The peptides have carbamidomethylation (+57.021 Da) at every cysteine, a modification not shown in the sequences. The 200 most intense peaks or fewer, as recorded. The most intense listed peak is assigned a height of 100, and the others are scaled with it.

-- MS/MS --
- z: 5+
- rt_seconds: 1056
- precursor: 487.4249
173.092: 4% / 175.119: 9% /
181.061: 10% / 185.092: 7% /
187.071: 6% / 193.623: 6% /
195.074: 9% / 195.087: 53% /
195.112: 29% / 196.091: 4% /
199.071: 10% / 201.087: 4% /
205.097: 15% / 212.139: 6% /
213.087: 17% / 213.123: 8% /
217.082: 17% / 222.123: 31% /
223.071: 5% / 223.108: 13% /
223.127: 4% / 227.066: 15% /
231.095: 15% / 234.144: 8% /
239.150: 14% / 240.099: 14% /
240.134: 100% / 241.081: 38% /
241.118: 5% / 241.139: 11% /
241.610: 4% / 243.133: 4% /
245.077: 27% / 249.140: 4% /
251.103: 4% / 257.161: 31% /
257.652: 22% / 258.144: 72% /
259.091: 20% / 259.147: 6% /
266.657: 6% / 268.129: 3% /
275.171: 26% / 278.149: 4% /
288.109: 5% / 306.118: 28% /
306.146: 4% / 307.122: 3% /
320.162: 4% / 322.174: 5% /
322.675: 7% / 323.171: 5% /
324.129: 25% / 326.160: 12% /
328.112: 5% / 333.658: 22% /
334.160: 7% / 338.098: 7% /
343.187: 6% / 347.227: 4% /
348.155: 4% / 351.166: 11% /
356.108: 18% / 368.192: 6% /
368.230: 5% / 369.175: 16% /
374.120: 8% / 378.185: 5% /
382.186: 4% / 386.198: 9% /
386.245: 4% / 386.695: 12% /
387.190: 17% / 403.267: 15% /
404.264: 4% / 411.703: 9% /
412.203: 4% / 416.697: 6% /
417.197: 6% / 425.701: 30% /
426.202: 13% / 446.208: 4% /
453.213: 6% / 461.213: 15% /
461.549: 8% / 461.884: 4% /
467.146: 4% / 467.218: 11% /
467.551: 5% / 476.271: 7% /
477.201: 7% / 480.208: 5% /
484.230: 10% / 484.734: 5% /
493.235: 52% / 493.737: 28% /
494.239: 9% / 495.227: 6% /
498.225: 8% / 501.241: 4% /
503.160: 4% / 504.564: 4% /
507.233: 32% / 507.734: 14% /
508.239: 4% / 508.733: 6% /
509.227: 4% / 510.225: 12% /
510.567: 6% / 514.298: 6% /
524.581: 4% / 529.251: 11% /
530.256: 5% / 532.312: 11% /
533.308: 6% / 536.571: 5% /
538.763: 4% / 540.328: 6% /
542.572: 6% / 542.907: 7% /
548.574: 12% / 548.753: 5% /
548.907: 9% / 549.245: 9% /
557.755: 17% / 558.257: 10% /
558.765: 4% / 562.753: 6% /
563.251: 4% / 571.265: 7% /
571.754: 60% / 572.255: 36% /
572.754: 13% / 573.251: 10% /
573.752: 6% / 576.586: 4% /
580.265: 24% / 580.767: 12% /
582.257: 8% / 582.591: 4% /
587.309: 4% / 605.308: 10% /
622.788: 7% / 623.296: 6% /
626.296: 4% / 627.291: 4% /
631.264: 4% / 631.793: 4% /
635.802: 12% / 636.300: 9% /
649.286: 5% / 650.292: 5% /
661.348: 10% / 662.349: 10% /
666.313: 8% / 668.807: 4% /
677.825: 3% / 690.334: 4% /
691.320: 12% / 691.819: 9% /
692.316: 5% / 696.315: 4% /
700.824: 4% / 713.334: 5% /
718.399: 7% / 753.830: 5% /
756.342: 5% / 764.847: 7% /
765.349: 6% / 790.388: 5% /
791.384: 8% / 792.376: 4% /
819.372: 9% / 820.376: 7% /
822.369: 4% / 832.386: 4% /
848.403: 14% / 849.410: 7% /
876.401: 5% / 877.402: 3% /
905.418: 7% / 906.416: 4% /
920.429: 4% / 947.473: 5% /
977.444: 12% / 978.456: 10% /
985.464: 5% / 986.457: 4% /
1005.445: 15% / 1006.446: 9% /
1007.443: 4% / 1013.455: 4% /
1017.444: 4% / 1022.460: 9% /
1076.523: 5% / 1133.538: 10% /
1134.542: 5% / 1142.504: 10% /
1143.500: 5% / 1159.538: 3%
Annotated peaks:
ion	m/z
y3-NH3++	193.623
b2	195.087
b2 M+1	196.091
y2-H2O	257.161
y4-H2O++	257.652
y2-NH3	258.144
y2-NH3 M+1	259.147
y4++	266.657
y2	275.171
b3-H2O	306.118
b3-H2O M+1	307.122
y5-H2O++	322.174
b3	324.129
b5++	333.658
b5++ M+1	334.160
internal PSY	348.155
internal EED-H2O	356.108
internal EED	374.120
b6++	382.186
y3-NH3	386.245
y6-H2O++	386.695
y6-NH3++	387.190
y3	403.267
b7-H2O++	416.697
b7-H2O++ M+1	417.197
b7++	425.701
b7++ M+1	426.202
y7++	453.213
b11+++	467.218
b11+++ M+1	467.551
internal PSYE	477.201
b8-H2O++	498.225
internal EEDE	503.160
b8++	507.233
b8++ M+1	507.734
internal SYEK	508.239
y8-NH3++	509.227
b12+++	510.225
y4-H2O	514.298
internal GEWR	529.251
internal GEWR M+1	530.256
y4	532.312
b13+++	548.574
b13+++ M+1	548.907
b13+++ M+2	549.245
b9-H2O++	562.753
b9-H2O++ M+1	563.251
b9++	571.754
b9++ M+1	572.255
b9++ M+2	572.754
b9++ M+3	573.251
y9++	582.257
b10-NH3++	627.291
b10++	635.802
b10++ M+1	636.300
b5-NH3	649.286
y5	661.348
b5	666.313
b11-H2O++	691.320
b11-H2O++ M+1	691.819
b11-H2O++ M+2	692.316
b12-NH3++	756.342
b12++	764.847
b12++ M+1	765.349
y6	790.388
b13++	822.369
b7-H2O	832.386
y7	905.418
y7 M+1	906.416
a8	985.464
b8	1013.455
y8-NH3	1017.444
b9	1142.504
b9 M+1	1143.500
Proposed peptides:
1) HGEWRPSYEKEEDEEEKQK: almost certain
Mods: none
Formula: C104H153N29O39
Calculated mass: 2432.0880 Da
Error: +0.0 ppm
Explained intensity: 44%
Bond coverage: 15 of 18
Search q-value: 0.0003
Order not fixed by the main ion series: H1-G2, W4-R5, Q18-K19

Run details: Protease for the digest: trypsin. Precursors were fragmented using HCD.